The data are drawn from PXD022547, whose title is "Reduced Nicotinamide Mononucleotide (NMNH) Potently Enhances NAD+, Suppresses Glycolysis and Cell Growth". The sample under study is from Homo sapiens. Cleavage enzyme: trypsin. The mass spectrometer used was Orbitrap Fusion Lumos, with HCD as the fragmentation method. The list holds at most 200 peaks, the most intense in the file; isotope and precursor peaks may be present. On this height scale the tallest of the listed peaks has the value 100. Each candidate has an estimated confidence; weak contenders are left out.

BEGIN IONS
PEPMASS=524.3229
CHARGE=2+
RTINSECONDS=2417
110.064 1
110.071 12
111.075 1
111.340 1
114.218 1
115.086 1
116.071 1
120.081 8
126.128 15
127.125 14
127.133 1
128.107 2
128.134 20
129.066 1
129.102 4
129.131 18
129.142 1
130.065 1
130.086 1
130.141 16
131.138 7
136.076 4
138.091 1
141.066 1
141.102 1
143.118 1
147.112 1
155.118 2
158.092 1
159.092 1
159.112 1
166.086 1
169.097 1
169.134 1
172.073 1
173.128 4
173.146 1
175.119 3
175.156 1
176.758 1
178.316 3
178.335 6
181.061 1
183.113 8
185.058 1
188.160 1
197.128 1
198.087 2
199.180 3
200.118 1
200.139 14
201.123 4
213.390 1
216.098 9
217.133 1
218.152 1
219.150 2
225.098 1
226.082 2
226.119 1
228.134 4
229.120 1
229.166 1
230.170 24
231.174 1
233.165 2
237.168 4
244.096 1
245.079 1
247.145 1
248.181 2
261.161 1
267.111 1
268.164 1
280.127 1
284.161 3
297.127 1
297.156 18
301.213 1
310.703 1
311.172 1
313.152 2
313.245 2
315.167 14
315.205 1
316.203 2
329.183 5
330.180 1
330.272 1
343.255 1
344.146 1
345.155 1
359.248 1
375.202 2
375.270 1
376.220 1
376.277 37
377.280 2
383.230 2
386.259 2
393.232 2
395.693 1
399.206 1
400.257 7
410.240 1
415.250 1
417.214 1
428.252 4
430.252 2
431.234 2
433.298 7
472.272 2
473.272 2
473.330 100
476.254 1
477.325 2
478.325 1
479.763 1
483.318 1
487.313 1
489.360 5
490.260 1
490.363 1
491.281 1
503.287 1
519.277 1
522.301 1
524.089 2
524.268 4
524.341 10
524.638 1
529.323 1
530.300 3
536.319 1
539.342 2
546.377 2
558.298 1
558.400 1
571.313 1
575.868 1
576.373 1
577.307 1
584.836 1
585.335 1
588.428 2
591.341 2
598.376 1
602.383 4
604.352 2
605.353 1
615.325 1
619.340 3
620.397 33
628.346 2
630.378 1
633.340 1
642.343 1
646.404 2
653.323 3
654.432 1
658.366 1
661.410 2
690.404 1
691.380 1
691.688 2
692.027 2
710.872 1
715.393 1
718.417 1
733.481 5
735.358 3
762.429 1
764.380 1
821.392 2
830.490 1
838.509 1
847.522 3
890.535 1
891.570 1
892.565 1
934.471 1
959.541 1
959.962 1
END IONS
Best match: VTNIFPK(+229.16)
Probability: 0.95
Monoisotopic mass: 1046.6327 Da | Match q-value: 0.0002 | Source protein: Dolichyl-diphosphooligosaccharide--protein glycosyltransferase subunit STT3B (STT3B, Q8TCJ2) | Position in protein: 787-793 | Organism: Homo sapiens | Precursor neutral mass: 1046.631 Da
Peak annotations: 473.33 is y2, 376.28 is y1, 620.40 is y3, 230.17 is cleaved tag, 128.13 is reporter ion, 129.13 is reporter ion, 297.16 is b3-H2O, 130.14 is reporter ion, 126.13 is reporter ion, 315.17 is b3, 200.14 is internal NI-CO, 127.13 is reporter ion, 216.10 is internal TN, 183.11 is b2-H2O, 120.08 is immonium F, 131.14 is reporter ion, 400.26 is a4, 733.48 is y4, 329.18 is internal TNI, 201.12 is b2, 228.13 is internal NI, 602.38 is y3-H2O, 173.13 is a2, 428.25 is b4, 847.52 is y5, 198.09 is internal TN-H2O, 375.20 is internal NIF, 233.17 is internal IF-CO, 377.28 is y1 13C, 231.17 is cleaved tag 13C, 261.16 is internal IF, 311.17 is internal TNI-H2O, 558.30 is b5-NH3, 127.13 is reporter ion, 830.49 is y5-NH3, 359.25 is y1-NH3, 476.25 is internal TNIF, 410.24 is b4-H2O, 129.14 is reporter ion